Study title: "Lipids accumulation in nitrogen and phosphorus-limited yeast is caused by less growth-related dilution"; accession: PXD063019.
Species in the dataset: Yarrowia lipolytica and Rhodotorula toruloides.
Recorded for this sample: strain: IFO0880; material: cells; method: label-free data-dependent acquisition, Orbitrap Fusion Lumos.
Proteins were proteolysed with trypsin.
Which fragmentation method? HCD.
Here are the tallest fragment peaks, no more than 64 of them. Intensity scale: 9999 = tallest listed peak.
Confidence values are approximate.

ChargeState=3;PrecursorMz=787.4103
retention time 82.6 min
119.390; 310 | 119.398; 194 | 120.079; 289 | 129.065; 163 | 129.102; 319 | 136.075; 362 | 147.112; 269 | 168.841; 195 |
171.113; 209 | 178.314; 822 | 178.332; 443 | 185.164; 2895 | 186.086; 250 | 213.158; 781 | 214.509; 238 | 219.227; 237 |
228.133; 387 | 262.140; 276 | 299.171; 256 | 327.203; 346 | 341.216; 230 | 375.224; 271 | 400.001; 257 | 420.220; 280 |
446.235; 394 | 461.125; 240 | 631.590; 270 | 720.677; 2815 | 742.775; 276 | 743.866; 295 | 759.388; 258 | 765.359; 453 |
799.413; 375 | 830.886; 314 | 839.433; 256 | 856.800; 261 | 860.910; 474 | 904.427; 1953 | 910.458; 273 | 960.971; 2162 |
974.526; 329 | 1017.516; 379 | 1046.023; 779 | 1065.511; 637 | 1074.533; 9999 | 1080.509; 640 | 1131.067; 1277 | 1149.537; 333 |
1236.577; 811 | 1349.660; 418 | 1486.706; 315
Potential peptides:
  VLGGLLSAYHLSGETDQMLLDK [99%]
Molecular formula: C104H170N26O34S
Theoretical neutral mass: 2359.2093 Da
Backbone bonds with an ion: 14 of 21
Measured neutral mass: 2359.209 Da
Order taken from the database: A8-Y9, G13-L19
Assignments: 1074.53 is y(20)^2 | 185.16 is a(2) | 960.97 is y(17)^2 | 904.43 is y(16)^2 | 1131.07 is y(21)^2 | 1236.58 is y(11) | 213.16 is b(2) | 1046.02 is y(19)^2 | 1065.51 is y(20)-H2O^2 | 860.91 is y(15)^2 | 1349.66 is y(12) | 228.13 is int LGG | 1017.52 is y(18)^2 | 136.08 is immonium Y | 327.20 is b(4) | 1149.54 is y(10) | 129.10 is y(1)-H2O | 1486.71 is y(13) | 743.87 is y(13)^2 | 262.14 is y(2) | 375.22 is y(3) | 147.11 is y(1) | 341.22 is int LGGL | 171.11 is int LG